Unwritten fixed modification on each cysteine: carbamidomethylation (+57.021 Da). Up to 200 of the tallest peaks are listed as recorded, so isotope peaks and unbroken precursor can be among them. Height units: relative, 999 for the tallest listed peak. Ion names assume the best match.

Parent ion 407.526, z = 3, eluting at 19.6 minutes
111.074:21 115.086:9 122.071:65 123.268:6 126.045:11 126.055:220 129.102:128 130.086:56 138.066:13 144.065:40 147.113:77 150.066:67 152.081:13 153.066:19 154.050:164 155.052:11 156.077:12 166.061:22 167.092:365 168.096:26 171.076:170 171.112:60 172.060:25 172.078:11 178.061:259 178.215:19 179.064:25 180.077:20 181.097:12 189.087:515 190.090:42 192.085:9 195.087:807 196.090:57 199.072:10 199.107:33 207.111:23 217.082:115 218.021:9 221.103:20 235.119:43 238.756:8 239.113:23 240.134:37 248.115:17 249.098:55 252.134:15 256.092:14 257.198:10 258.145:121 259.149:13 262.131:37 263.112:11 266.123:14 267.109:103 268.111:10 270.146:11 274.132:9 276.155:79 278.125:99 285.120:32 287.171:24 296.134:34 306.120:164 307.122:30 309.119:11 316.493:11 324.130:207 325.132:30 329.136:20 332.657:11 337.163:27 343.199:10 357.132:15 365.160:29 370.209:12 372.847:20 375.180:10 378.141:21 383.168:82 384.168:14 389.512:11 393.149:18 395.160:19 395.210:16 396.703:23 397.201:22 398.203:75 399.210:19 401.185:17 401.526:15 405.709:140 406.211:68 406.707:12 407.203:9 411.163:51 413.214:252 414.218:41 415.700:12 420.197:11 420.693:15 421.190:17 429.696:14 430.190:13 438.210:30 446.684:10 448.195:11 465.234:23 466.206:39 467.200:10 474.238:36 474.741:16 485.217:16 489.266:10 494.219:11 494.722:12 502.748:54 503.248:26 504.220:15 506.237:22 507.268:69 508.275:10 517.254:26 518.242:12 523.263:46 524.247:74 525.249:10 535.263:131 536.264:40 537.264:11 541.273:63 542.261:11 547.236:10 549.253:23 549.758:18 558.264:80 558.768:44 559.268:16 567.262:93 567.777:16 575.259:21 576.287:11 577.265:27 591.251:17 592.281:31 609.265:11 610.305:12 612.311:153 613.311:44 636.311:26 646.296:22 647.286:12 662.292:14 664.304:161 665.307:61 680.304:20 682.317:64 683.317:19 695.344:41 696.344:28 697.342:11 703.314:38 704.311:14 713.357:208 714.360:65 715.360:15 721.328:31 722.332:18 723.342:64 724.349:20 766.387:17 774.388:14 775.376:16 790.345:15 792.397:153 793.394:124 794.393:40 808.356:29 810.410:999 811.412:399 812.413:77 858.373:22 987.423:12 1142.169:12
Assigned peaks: 147.11 y(1), 276.16 y(2), 413.21 y(3), 207.11 y(3)++, 541.27 y(4), 612.31 y(5), 713.36 y(6), 810.41 y(7), 405.71 y(7)++, 474.24 y(8)++, 316.49 y(8)+++, 502.75 y(9)++, 217.08 b(2), 411.16 b(4), 609.27 b(6), 680.30 b(7), 808.36 b(8), 129.10 y(1)-H2O, 130.09 y(1)-NH3, 258.15 y(2)-H2O, 523.26 y(4)-H2O, 524.25 y(4)-NH3, 695.34 y(6)-H2O, 792.40 y(7)-H2O, 396.70 y(7)-H2O++, 465.23 y(8)-H2O++, 558.26 y(10)-H2O++, 199.07 b(2)-H2O, 256.09 b(3)-H2O, 393.15 b(4)-H2O, 591.25 b(6)-H2O, 662.29 b(7)-H2O, 790.35 b(8)-H2O, 189.09 a(2), 383.17 a(4), 401.53 p-H2O+++, 167.09 internal GH-CO, 171.11 internal PT-CO, 181.10 internal PT-H2O, 195.09 internal GH, 199.11 internal PT, 235.12 internal HP, 239.11 internal HE-CO, 249.10 internal HE-H2O, 252.13 internal PTA-H2O, 266.12 internal QH, 267.11 internal HE, 270.15 internal PTA, 306.12 internal EGH-H2O, 324.13 internal EGH, 337.16 internal AQH, 398.20 internal PTAQ, 407.20 internal HPTA, 438.21 internal TAQH, 466.21 internal AQHE, 535.26 internal PTAQH, 664.30 internal PTAQHE, 168.10 internal GH-CO isotope, 190.09 a(2) isotope, 196.09 internal GH isotope, 259.15 y(2)-H2O isotope, 268.11 internal HE isotope, 307.12 internal EGH-H2O isotope, 325.13 internal EGH isotope, 384.17 a(4) isotope, 397.20 y(7)-H2O++ isotope, 399.21 internal PTAQ isotope, 406.21 y(7)++ isotope, 414.22 y(3) isotope, 474.74 y(8)++ isotope, 503.25 y(9)++ isotope, 525.25 y(4)-NH3 isotope, 536.26 internal PTAQH isotope, 537.26 internal PTAQH 2nd isotope, 558.77 y(10)-H2O++ isotope, 559.27 y(10)-H2O++ 2nd isotope, 613.31 y(5) isotope, 665.31 internal PTAQHE isotope, 696.34 y(6)-H2O isotope, 697.34 y(6)-H2O 2nd isotope, 714.36 y(6) isotope, 715.36 y(6) 2nd isotope, 793.39 y(7)-H2O isotope, 794.39 y(7)-H2O 2nd isotope, 811.41 y(7) isotope, 812.41 y(7) 2nd isotope
Potential peptides:
1. SEGHPTAQHEK	firm
PTMs: none | Chemical formula: C50H77N17O19 | Explained intensity: 73% | Backbone bonds with an ion: 9 of 10 | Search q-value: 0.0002 | Protein: Very long-chain specific acyl-CoA dehydrogenase, mitochondrial (ACADVL, P49748) | Position in protein: 590-600 | Neutral mass: 1219.556 Da

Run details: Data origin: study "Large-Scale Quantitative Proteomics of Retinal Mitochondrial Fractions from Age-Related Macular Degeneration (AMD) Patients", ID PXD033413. This one is from Homo sapiens. Experimental condition: material: retinal pigment epithelium, organelle-enriched fraction; clinical group: early AMD (Minnesota Grading System stage 2). Enzyme: trypsin. The spectra were recorded on Orbitrap Fusion Lumos.